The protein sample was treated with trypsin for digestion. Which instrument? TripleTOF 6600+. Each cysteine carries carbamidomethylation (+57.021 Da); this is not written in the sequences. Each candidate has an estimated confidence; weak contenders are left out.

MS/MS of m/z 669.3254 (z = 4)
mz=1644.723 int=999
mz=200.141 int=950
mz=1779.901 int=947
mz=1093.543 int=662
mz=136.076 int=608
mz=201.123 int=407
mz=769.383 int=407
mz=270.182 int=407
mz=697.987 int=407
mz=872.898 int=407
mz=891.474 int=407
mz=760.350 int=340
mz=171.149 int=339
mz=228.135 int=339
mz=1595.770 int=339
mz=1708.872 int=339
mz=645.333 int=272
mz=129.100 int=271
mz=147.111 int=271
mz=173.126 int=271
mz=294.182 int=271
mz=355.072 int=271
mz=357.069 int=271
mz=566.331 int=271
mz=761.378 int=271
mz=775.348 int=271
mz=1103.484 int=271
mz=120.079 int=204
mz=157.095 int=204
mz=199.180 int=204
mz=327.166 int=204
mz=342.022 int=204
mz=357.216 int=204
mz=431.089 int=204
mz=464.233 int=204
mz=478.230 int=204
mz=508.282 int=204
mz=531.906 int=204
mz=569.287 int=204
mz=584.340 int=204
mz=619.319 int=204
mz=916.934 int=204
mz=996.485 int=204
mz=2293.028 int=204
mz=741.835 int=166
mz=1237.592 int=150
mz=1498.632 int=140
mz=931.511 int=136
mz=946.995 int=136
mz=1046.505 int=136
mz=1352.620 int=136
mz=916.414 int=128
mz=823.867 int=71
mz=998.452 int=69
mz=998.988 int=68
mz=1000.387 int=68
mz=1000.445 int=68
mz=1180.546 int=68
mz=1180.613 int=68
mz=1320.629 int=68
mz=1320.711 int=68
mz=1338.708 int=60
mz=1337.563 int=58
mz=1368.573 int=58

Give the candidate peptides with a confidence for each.
GVILSGGPYSVYEDGSPHVDHDVFK
P(correct): 0.99

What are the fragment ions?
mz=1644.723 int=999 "y14+"
mz=200.141 int=950 "unassigned"
mz=1779.901 int=947 "unassigned"
mz=1093.543 int=662 "y9+"
mz=136.076 int=608 "imm. Y"
mz=201.123 int=407 "unassigned"
mz=769.383 int=407 "unassigned"
mz=270.182 int=407 "b3+"
mz=697.987 int=407 "unassigned"
mz=872.898 int=407 "unassigned"
mz=891.474 int=407 "unassigned"
mz=760.350 int=340 "y6+"
mz=171.149 int=339 "unassigned"
mz=228.135 int=339 "unassigned"
mz=1595.770 int=339 "unassigned"
mz=1708.872 int=339 "unassigned"
mz=645.333 int=272 "y5+"
mz=129.100 int=271 "unassigned"
mz=147.111 int=271 "y1+"
mz=173.126 int=271 "unassigned"
mz=294.182 int=271 "y2+"
mz=355.072 int=271 "unassigned"
mz=357.069 int=271 "unassigned"
mz=566.331 int=271 "b7-H2O+"
mz=761.378 int=271 "unassigned"
mz=775.348 int=271 "unassigned"
mz=1103.484 int=271 "unassigned"
mz=120.079 int=204 "imm. F"
mz=157.095 int=204 "b2+"
mz=199.180 int=204 "unassigned"
mz=327.166 int=204 "unassigned"
mz=342.022 int=204 "unassigned"
mz=357.216 int=204 "unassigned"
mz=431.089 int=204 "unassigned"
mz=464.233 int=204 "unassigned"
mz=478.230 int=204 "unassigned"
mz=508.282 int=204 "y4+"
mz=531.906 int=204 "unassigned"
mz=569.287 int=204 "unassigned"
mz=584.340 int=204 "b7+"
mz=619.319 int=204 "unassigned"
mz=916.934 int=204 "unassigned"
mz=996.485 int=204 "y8+"
mz=2293.028 int=204 "unassigned"
mz=741.835 int=166 "unassigned"
mz=1237.592 int=150 "y11+"
mz=1498.632 int=140 "unassigned"
mz=931.511 int=136 "unassigned"
mz=946.995 int=136 "unassigned"
mz=1046.505 int=136 "unassigned"
mz=1352.620 int=136 "y12+"
mz=916.414 int=128 "unassigned"
mz=823.867 int=71 "unassigned"
mz=998.452 int=69 "unassigned"
mz=998.988 int=68 "unassigned"
mz=1000.387 int=68 "unassigned"
mz=1000.445 int=68 "unassigned"
mz=1180.546 int=68 "unassigned"
mz=1180.613 int=68 "unassigned"
mz=1320.629 int=68 "unassigned"
mz=1320.711 int=68 "unassigned"
mz=1338.708 int=60 "unassigned"
mz=1337.563 int=58 "unassigned"
mz=1368.573 int=58 "unassigned"

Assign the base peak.
It is y14+ at m/z 1644.723: the last 14 residues (YEDGSPHVDHDVFK), charge 1+.

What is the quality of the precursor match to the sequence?
Calculated m/z 669.3251 implies an error of +0.5 ppm.